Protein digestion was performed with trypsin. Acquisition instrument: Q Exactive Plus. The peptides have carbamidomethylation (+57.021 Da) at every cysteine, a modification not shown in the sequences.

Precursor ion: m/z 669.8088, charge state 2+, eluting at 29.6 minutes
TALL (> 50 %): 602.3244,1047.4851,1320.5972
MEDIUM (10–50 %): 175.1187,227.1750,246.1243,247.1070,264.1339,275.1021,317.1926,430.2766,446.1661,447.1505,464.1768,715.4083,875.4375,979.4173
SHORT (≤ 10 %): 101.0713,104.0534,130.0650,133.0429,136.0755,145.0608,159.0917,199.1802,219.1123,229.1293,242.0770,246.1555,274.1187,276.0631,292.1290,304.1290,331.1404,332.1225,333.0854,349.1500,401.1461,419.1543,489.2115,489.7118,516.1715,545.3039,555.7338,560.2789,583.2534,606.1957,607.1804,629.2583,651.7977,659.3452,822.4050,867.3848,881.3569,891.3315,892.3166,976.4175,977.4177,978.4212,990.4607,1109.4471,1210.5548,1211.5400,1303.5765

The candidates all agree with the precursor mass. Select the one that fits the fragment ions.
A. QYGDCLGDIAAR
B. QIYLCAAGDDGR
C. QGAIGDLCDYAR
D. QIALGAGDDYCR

Answer: A (QYGDCLGDIAAR).

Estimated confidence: 99%
Fragment ions: a1 101.0713; immonium C(cam) 133.0429; immonium Y 136.0755; y1 175.1187; y2-NH3 229.1293; y2 246.1555; a2 264.1339; b2-H2O 274.1187; b2-NH3 275.1021; DC internal 276.0631; b2 292.1290; y3 317.1926; b3-H2O 331.1404; b3-NH3 332.1225; GDC internal 333.0854; b3 349.1500; y4 430.2766; b4-H2O 446.1661; b4-NH3 447.1505; b4 464.1768; y5 545.3039; y6 602.3244; b5-H2O 606.1957; b5-NH3 607.1804; y7 715.4083; y8 875.4375; b8-H2O 891.3315; b8-NH3 892.3166; y9 990.4607; y10 1047.4851; y11 1210.5548